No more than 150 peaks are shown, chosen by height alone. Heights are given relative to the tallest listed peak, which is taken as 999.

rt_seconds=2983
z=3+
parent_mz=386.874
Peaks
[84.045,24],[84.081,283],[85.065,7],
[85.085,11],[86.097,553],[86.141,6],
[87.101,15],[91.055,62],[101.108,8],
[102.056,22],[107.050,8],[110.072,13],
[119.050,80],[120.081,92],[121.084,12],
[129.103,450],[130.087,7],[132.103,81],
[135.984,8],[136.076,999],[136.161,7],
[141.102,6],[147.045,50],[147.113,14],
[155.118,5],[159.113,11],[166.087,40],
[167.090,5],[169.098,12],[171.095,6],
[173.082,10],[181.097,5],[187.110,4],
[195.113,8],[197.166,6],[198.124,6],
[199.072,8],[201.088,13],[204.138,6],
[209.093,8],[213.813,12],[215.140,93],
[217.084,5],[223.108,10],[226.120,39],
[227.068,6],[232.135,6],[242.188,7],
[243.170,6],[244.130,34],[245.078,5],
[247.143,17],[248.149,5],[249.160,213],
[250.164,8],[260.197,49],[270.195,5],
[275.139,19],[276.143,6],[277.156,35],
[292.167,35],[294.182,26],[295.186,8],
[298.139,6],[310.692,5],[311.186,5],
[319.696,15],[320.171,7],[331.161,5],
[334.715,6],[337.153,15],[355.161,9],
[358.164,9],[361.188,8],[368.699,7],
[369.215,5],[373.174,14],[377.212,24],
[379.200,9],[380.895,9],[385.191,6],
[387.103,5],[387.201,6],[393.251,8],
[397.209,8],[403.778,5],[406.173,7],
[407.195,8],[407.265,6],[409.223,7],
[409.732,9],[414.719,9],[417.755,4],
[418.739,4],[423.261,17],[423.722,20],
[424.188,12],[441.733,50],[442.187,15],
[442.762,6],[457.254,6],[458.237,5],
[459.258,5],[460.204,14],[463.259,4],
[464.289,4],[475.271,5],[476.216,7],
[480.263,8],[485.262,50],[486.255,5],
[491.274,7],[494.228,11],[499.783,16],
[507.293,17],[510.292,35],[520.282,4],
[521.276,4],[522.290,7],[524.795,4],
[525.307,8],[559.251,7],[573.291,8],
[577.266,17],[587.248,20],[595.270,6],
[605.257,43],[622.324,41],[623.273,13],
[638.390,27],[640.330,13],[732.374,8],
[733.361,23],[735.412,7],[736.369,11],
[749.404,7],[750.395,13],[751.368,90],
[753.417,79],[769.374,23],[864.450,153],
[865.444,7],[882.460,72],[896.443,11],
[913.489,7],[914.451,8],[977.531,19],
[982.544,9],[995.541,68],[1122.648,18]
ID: YLEDKSYKL - 0.99
Modifications: none; Calculated mass: 1157.5968 Da; Share of listed intensity explained: 61%; Precursor neutral mass: 1157.600 Da; Order not shown by the fragments: none
Peak labels: 136.076: immonium Y, 86.097: immonium L/I, 84.081: immonium K-NH3, 249.160: a2, 864.450: y7-H2O, 132.103: y1, 753.417: y6, 882.460: y7, 995.541: y8, 441.733: y7++, 260.197: y2, 510.292: y4, 292.167: internal YK, 277.156: b2, 244.130: internal DK, 638.390: y5, 84.045: immonium E-H2O, 377.212: y6++, 102.056: immonium E, 977.531: y8-H2O, 507.293: internal KSYK, 423.261: y3, 319.696: y5++, 87.101: immonium L/I iso1, 460.204: internal EDKS, 373.174: internal EDK, 494.228: internal DKSY, 85.085: immonium K-NH3 iso1, 358.164: internal LED, 355.161: internal EDK-H2O, 379.200: internal KSY, 361.188: internal KSY-H2O, 250.164: a2 iso1, 101.108: immonium K, 735.412: y6-H2O, 368.699: y6-NH3++, 242.188: y2-H2O, 227.068: internal ED-H2O, 243.170: y2-NH3, 245.078: internal ED, 311.186: y5-NH3++, 331.161: internal DKS, 486.255: internal LEDK, 217.084: internal ED-CO, 310.692: y5-H2O++

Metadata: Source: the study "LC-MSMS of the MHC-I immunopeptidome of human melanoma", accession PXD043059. organism=Homo sapiens. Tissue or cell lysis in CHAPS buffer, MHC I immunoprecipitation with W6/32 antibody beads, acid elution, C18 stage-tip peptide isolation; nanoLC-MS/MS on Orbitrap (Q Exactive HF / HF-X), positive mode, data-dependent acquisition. Recorded for this sample: extract: MHC class I immunoprecipitated peptides. Was there a digestion step? No, the peptides were measured without protease treatment.